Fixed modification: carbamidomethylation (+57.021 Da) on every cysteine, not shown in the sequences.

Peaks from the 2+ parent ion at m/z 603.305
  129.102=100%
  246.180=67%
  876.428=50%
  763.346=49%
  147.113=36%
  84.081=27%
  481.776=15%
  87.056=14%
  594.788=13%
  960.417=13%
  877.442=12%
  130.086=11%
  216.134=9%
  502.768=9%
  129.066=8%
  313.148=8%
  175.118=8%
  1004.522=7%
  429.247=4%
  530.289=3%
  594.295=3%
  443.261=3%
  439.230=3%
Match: NSKLSADEDVK
Est. probability: 99%
Chemical formula: C49H84N14O21
Monoisotopic mass: 1204.5935 Da
Backbone bonds with an ion: 6 of 10
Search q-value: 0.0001
Protein's organism: Pseudomonas putida
Precursor neutral mass: 1204.595 Da
Residues whose order the peaks leave open: N1-S2, A6-D9
Interpreted peaks: 129.10 is y1-H2O; 246.18 is y2; 876.43 is y8; 763.35 is y7; 147.11 is y1; 84.08 is immonium K-NH3; 87.06 is a1; 594.79 is precursor-NH3^2; 960.42 is b9; 130.09 is y1-NH3; 216.13 is int. SK; 502.77 is y9^2; 313.15 is b3-NH3; 1004.52 is y9; 530.29 is b5; 594.30 is precursor-H2O^2; 443.26 is b4

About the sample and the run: The sample was prepared from Pseudomonas putida KT2440. Recorded for this sample: strain: PaW85 (KT2440 isogenic); material: whole cells; genotype: truA deletion; medium: M9 glucose + casamino acids; time: mid-log phase. Proteolysis: trypsin. Measurements were performed with LTQ Orbitrap XL as the instrument.